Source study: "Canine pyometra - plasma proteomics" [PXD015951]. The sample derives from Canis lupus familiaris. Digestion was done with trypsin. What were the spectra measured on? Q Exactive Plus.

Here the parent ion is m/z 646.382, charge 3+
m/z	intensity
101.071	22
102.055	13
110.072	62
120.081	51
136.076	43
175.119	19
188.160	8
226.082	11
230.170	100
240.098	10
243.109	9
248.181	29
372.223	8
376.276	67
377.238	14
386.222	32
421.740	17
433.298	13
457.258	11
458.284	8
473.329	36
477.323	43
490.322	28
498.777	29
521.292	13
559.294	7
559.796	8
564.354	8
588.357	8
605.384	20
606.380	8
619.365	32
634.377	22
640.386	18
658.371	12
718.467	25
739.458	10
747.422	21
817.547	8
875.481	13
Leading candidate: [TMT6plex]-QYLHAATALVYTK[TMT6plex]
ID confidence: firm
Calculated mass: 1936.1188 Da
Intensity explained: 54%
Cleavages seen: 9 of 12
Species: Canis lupus
Precursor neutral mass: 1936.124 Da
Peak labels: 230.170 = tag ion; 376.276 = y1; 110.072 = imm(H); 136.076 = imm(Y); 477.323 = y2; 386.222 = b4(2+); 498.777 = b7-H2O(2+); 101.071 = imm(Q); 634.377 = b3; 640.386 = y3; 421.740 = b5(2+); 521.292 = b2; 457.258 = b6(2+); 739.458 = y4; 606.380 = a3